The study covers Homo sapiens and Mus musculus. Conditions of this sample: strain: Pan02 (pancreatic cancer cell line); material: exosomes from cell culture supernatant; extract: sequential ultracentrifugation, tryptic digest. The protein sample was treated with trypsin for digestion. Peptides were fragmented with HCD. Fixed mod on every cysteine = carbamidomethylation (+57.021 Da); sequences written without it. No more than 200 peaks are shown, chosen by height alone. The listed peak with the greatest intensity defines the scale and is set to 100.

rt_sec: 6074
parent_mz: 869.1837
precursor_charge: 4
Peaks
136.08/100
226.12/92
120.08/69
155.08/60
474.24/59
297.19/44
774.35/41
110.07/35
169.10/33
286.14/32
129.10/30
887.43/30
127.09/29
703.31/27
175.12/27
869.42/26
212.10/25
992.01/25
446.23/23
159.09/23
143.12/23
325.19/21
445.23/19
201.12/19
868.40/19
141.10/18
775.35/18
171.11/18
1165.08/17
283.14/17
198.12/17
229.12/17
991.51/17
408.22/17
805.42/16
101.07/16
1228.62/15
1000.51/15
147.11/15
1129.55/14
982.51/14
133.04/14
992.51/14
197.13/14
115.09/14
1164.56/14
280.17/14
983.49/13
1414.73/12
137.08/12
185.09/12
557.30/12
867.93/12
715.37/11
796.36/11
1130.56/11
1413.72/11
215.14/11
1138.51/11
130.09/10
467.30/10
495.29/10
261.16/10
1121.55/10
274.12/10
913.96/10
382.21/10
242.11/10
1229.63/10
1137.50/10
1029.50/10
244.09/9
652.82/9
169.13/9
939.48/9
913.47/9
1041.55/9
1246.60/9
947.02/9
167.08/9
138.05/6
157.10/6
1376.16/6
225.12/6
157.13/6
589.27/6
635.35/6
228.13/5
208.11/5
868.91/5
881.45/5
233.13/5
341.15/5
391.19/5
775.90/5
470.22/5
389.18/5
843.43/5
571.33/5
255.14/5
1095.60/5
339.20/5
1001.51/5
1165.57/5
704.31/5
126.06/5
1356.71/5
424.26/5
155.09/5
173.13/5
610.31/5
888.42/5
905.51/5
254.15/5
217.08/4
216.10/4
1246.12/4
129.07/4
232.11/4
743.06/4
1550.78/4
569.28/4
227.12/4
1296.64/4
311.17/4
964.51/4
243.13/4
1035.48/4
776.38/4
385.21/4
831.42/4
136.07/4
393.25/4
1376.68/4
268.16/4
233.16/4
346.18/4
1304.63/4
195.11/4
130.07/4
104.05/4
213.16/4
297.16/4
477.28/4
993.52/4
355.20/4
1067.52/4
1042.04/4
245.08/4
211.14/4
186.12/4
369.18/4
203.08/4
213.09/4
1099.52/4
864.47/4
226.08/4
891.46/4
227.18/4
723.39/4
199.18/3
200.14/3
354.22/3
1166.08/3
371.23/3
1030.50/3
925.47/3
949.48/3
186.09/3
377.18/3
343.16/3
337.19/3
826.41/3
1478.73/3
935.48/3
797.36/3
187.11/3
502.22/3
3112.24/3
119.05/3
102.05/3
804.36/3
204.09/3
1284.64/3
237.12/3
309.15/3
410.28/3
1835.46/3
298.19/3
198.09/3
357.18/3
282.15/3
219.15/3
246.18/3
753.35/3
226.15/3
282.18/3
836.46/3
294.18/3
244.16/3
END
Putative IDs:
* GPAVGIDLGTTYSCVGVFQ[Deamidated]HGKVEIIANDQGNR	0.90
Elemental formula: C150H237N43O50S
Theoretical neutral mass: 3472.7045 Da
Intensity explained: 62%
Cleavages seen: 26 of 32
Observed mass: 3472.706 Da
Stretches of unproven order: G1-P2, G9-T11, G16-V17, F18-Q19, G31-N32
Fragment matches: 136.08 immonium Y, 226.12 b3, 120.08 immonium F, 155.08 b2, 474.24 y4, 297.19 a4, 774.35 y7, 110.07 immonium H, 169.10 internal PA, 286.14 internal GID, 129.10 internal VG-CO, 887.43 y8, 127.09 a2, 703.31 y6, 175.12 y1, 992.01 y18++, 143.12 internal AV-CO, 325.19 b4, 201.12 internal ID-CO, 141.10 internal PA-CO, 775.35 y7 isotope, 171.11 internal AV, 1165.08 y21++, 198.12 a3, 229.12 internal ID, 101.07 immonium Q, 1228.62 y11, 1000.51 y9, 1129.55 y10, 982.51 b11, 133.04 immonium C(cam), 992.51 y18++ isotope, 1164.56 b23-NH3++, 983.49 y9-NH3, 1414.73 y13 isotope, 137.08 immonium Y isotope, 1130.56 y10 isotope, 1413.72 y13, 215.14 internal EI-CO, 467.30 a6, 495.29 b6, 1121.55 y20++, 913.96 y16++, 382.21 b5, 1229.63 y11 isotope, 244.09 internal DQ, 1041.55 y19++, 1246.60 y22++, 157.10 internal VG, 1376.16 y25++, 225.12 internal EI-H2O, 589.27 y5, 228.13 internal AVG, 208.11 b3-H2O, 775.90 y14++, 1001.51 y9 isotope, 704.31 y6 isotope, 1356.71 y12, 610.31 b7, 216.10 internal DQ-CO, 1550.78 y14, 227.12 b3 isotope, 964.51 b11-H2O, 243.13 internal EI, 385.21 internal VGID, 831.42 y15-H2O++, 268.16 internal PAV, 346.18 y3, 477.28 b6-H2O, 186.12 internal GK, 227.18 internal II, 723.39 b8, 199.18 internal II-CO, 102.05 immonium E, 298.19 a4 isotope